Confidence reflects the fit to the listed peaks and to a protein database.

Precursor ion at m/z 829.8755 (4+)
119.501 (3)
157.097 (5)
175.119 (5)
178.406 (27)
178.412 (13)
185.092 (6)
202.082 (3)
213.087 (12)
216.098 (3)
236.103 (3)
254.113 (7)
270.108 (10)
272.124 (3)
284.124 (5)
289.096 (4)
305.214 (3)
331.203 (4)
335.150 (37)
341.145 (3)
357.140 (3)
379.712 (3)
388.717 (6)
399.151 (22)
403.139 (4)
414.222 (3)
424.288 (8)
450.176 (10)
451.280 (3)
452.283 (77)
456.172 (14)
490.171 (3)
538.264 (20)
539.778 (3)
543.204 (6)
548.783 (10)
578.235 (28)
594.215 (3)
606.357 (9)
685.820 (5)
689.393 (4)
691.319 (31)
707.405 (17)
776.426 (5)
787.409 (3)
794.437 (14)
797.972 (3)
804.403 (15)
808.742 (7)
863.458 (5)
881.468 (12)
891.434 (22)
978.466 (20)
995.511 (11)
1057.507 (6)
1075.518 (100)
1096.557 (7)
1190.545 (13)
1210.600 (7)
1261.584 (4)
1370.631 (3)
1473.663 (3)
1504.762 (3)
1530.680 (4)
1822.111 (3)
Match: [TMTpro]-FPGTSSNTNC[Carbamidomethyl]QNSSGPDADPSSLLQDC[Carbamidomethyl]R
Probability: 0.99
Modified residues: a TMTpro tag on the N-terminus, carbamidomethylation on C10 and carbamidomethylation on C27
Chemical formula: C127[13C]7H211N39[15N]2O53S2
Error: +1.1 ppm
Bond coverage: 22 of 27
Peak assignments:
119.501 (3) unassigned
157.097 (5) internal-PS-CO
175.119 (5) y(1)
178.406 (27) unassigned
178.412 (13) unassigned
185.092 (6) internal-PS
202.082 (3) internal-SN
213.087 (12) internal-PD
216.098 (3) internal-NT
236.103 (3) unassigned
254.113 (7) internal-PSS-H2O
270.108 (10) internal-GPD
272.124 (3) internal-PSS
284.124 (5) internal-PDA
289.096 (4) internal-C[Carbamidomethyl]Q
305.214 (3) cleaved tag
331.203 (4) unassigned
335.150 (37) y(2)
341.145 (3) internal-GPDA
357.140 (3) internal-SGPD
379.712 (3) unassigned
388.717 (6) unassigned
399.151 (22) internal-PDAD
403.139 (4) internal-NC[Carbamidomethyl]Q
414.222 (3) unassigned
424.288 (8) a(1)
450.176 (10) y(3)
451.280 (3) unassigned
452.283 (77) b(1)
456.172 (14) unassigned
490.171 (3) internal-NTNC[Carbamidomethyl]
538.264 (20) y(9)²⁺
539.778 (3) unassigned
543.204 (6) unassigned
548.783 (10) unassigned
578.235 (28) y(4)
594.215 (3) unassigned
606.357 (9) b(3)
685.820 (5) unassigned
689.393 (4) b(4)-H2O
691.319 (31) y(5)
707.405 (17) b(4)
776.426 (5) b(5)-H2O
787.409 (3) unassigned
794.437 (14) b(5)
797.972 (3) unassigned
804.403 (15) y(6)
808.742 (7) unassigned
863.458 (5) b(6)-H2O
881.468 (12) b(6)
891.434 (22) y(7)
978.466 (20) y(8)
995.511 (11) b(7)
1057.507 (6) y(9)-H2O
1075.518 (100) y(9)
1096.557 (7) b(8)
1190.545 (13) y(10)
1210.600 (7) b(9)
1261.584 (4) y(11)
1370.631 (3) b(10)
1473.663 (3) y(13)
1504.762 (3) unassigned
1530.680 (4) y(14)
1822.111 (3) unassigned

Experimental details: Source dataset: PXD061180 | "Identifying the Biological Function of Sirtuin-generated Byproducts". Species of origin: Homo sapiens. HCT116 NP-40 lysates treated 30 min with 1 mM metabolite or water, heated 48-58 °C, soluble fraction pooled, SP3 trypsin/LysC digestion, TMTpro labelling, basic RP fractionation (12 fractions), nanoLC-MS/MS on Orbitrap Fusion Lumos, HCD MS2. Experimental condition: strain: HCT116; material: cell lysate; extract: soluble fraction after 48-58 °C heat gradient; multiplexed treatments: water control, O-acetyl-ADP-ribose, ADP-ribose, nicotinamide, NAD, AMP (1 mM each). Cleaved with trypsin. Mass spectrometer: Orbitrap Fusion Lumos. Fragmentation method: HCD.